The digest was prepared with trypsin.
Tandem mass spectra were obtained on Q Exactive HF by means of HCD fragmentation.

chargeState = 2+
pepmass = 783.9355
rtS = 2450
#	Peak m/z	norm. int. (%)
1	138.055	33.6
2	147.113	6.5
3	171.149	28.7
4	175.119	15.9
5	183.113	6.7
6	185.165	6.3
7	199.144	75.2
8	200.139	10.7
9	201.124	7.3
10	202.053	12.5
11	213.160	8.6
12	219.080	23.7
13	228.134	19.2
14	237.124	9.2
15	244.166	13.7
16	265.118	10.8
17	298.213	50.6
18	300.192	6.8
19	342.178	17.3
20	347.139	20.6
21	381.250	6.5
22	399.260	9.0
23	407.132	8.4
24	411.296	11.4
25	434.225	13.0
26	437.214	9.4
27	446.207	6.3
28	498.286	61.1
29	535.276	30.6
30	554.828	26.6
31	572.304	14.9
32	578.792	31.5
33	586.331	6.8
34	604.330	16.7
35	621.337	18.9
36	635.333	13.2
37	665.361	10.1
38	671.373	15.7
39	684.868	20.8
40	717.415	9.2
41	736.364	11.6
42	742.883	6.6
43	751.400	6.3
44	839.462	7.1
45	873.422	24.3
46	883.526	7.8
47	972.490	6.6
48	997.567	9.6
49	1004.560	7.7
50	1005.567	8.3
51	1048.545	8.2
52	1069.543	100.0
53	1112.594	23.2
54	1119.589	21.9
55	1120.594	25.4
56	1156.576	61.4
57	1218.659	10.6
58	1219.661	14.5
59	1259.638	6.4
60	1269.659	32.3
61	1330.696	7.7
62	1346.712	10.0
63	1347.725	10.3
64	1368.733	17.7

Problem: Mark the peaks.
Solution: 175.12 is y_1+ | 621.34 is y_5+ | 736.36 is y_6+ | 873.42 is y_7+ | 437.21 is y_7++ | 972.49 is y_8+ | 1069.54 is y_9+ | 535.28 is y_9++ | 1156.58 is y_10+ | 578.79 is y_10++ | 1269.66 is y_11+ | 635.33 is y_11++ | 1368.73 is y_12+ | 684.87 is y_12++ | 199.14 is b_2+ | 298.21 is b_3+ | 411.30 is b_4+ | 171.15 is a_2+ | 183.11 is internal-LS-H2O | 185.17 is internal-VL-CO | 201.12 is internal-LS | 213.16 is internal-VL | 300.19 is internal-VLS | 399.26 is internal-VVLS

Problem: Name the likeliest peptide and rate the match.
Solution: VVVLSPVHDAFVER
Estimated confidence: almost certain, 99%
Other possibilities: none
Further peaks fit a co-eluting peptide: AM(ox)QVDTSVLGLSAEK (2+), giving 147.11 is y_1+ | 219.08 is b_2+ | 347.14 is b_3+ | 434.23 is y_4+ | 446.21 is b_4+ | 604.33 is y_6+ | 717.42 is y_7+ | 1004.56 is y_10+ | 1119.59 is y_11+ | 1218.66 is y_12+ | 1346.71 is y_13+